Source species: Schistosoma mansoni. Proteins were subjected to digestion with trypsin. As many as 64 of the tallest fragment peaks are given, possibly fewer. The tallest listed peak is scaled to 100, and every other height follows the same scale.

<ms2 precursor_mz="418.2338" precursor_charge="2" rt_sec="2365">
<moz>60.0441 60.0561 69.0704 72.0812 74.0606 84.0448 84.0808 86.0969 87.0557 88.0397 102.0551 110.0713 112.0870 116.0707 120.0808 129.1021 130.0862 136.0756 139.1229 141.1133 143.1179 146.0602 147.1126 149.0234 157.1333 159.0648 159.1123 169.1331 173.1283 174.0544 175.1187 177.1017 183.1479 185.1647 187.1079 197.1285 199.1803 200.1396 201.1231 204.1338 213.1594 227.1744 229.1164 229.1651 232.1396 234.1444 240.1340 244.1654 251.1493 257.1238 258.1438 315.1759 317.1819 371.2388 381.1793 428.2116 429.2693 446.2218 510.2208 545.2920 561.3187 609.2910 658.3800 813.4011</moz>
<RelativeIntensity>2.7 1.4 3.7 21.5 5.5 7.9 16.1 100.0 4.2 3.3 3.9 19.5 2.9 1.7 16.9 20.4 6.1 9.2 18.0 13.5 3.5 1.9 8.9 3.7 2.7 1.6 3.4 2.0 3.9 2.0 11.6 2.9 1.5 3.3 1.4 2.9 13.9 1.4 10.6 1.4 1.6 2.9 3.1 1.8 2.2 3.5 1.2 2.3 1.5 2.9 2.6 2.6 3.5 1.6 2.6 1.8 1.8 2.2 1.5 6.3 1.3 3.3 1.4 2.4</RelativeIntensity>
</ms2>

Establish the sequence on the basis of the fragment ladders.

The 2+ precursor at m/z 418.2338 corresponds to a neutral mass of 834.453 Da.

y series read C-terminus first; origin at water plus a proton (19.018):
y1 147.1126: +128.0948 = K
y2 234.1444: +87.0318 = S
y3 381.1793: +147.0349 = M(+15.99)
y4 510.2208: +129.0415 = E
y5 609.2910: +99.0702 = V
End of the y ladder to MH+: 226.17 = possibly L/I + L/I

These steps get as far as [gap 226.17]VEM(+15.99)SK, leaving the gaps open.

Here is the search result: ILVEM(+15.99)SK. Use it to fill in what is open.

IL weighs 226.168, for the gap of 226.17.
Peptide mass: 834.452 Da (calculated).

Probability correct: 99%
What each peak is:
60.04 → imm(S)
72.08 → imm(V)
84.04 → imm(E-18)
84.08 → imm(K-17)
86.10 → imm(L/I)
102.06 → imm(E)
129.10 → y1-18
130.09 → y1-17
147.11 → y1
199.18 → a2
227.17 → b2
234.14 → y2
317.18 → y3-64
381.18 → y3
446.22 → y4-64
510.22 → y4
545.29 → y5-64
609.29 → y5
658.38 → y6-64